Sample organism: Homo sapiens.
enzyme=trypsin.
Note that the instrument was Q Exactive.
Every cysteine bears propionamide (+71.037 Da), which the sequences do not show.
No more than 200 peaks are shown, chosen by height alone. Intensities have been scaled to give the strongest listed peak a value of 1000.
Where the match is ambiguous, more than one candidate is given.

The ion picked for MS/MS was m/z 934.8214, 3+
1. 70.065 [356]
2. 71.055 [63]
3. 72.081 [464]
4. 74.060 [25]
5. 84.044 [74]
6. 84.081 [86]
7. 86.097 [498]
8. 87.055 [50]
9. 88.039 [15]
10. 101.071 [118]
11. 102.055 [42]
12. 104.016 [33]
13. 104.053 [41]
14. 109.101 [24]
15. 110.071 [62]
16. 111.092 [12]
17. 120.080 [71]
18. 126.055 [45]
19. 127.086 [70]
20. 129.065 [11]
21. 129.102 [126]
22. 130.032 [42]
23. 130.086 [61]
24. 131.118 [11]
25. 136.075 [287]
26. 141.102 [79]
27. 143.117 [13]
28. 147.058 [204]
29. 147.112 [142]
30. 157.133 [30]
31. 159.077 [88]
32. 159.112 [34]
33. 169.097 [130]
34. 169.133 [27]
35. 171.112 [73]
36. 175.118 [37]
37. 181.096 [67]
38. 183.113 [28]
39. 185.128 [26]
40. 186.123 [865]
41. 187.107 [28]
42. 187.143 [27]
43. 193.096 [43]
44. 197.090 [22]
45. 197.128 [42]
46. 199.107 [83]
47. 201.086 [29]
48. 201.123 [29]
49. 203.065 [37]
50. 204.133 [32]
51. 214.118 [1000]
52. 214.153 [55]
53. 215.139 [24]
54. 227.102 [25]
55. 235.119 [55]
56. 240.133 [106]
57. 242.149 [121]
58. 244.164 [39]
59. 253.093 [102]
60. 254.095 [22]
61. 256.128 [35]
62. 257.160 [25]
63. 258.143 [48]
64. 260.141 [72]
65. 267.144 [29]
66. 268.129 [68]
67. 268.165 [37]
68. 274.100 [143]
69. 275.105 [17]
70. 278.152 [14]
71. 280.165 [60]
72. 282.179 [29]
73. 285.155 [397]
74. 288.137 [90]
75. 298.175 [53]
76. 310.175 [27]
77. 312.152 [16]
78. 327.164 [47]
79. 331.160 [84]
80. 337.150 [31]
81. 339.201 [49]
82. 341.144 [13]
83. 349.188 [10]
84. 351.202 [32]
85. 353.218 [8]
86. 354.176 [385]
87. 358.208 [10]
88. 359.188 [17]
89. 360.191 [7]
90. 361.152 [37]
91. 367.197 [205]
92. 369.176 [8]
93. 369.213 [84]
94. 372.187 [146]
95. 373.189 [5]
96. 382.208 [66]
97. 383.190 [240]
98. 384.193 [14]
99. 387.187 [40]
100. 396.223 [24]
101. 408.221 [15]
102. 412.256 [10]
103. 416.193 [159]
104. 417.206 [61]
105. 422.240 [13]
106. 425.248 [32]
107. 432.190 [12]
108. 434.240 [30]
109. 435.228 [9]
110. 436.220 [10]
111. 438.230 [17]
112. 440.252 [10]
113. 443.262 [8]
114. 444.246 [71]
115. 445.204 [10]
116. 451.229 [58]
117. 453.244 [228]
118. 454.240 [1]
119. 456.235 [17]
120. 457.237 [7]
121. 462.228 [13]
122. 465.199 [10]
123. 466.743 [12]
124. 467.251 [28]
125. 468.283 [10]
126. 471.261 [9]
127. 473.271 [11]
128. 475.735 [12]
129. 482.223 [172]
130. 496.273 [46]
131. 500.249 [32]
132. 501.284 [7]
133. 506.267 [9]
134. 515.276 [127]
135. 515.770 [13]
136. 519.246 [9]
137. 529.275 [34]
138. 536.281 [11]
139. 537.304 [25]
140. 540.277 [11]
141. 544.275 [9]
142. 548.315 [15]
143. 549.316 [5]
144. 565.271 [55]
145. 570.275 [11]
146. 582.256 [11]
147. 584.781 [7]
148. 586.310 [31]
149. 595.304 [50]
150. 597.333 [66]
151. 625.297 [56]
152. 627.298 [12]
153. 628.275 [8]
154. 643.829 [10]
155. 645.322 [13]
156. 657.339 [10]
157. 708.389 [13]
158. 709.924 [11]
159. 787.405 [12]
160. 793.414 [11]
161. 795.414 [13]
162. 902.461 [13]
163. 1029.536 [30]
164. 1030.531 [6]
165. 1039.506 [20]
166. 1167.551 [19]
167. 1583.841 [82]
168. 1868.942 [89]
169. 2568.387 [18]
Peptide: NVASVCLQIGYPTVASVPHSIIN(+0.98)GYK 90%
PTMs: deamidation on N23
Theoretical neutral mass: 2801.4422 Da
Precursor mass error: +0.1 ppm
Backbone bonds with an ion: 13 of 25
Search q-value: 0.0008
Protein match: Large ribosomal subunit protein uL10 (RPLP0, P05388)
Protein positions: 221-246
Measured neutral mass: 2801.442 Da
Residues the ladder does not order: N1-V2, V5-I9, G10-Y11, P12-V17, H19-S20
Fragment matches: 70.065 imm(P), 72.081 imm(V), 74.060 y1++, 84.044 imm(Q-NH3), 84.081 imm(K-NH3), 86.097 imm(L/I), 87.055 a1, 101.071 imm(Q), 110.071 imm(H), 129.102 y1-H2O, 130.086 y1-NH3, 136.075 imm(Y), 143.117 VA-CO internal, 147.112 y1, 159.077 AS internal, 159.112 SV-CO internal, 169.097 SV-H2O internal, 169.133 VP-CO internal, 171.112 VA internal, 181.096 PT-H2O internal, 183.113 TV-H2O internal, 186.123 a2, 187.107 SV internal, 197.090 b2-NH3, 197.128 VP internal, 199.107 PT internal, 201.123 TV internal, 214.118 b2, 214.153 LQ-CO internal, 235.119 PH internal, 240.133 VAS-H2O internal, 242.149 LQ internal, 257.160 a3, 258.143 VAS internal, 260.141 CL-CO internal, 267.144 b3-H2O, 268.129 b3-NH3, 280.165 PTV-H2O internal, 285.155 b3, 288.137 CL internal, 298.175 PTV internal, 310.175 y2, 349.188 y3-H2O, 354.176 b4-H2O, 361.152 SVC internal, 367.197 y3, 369.213 PTVA internal, 372.187 b4, 373.189 b4 isotope, 412.256 LQIG internal, 416.193 CLQ internal, 432.190 ASVC internal, 453.244 b5-H2O, 465.199 y4-NH3, 466.743 y8++, 482.223 y4, 506.267 y9-H2O++, 515.276 y9++, 529.275 CLQI internal, 548.315 PHSII internal, 549.316 PHSII internal isotope, 595.304 y5, 628.275 b6-NH3, 708.389 y6, 902.461 y17++, 1029.536 y9, 1030.531 y9 isotope, 1583.841 y15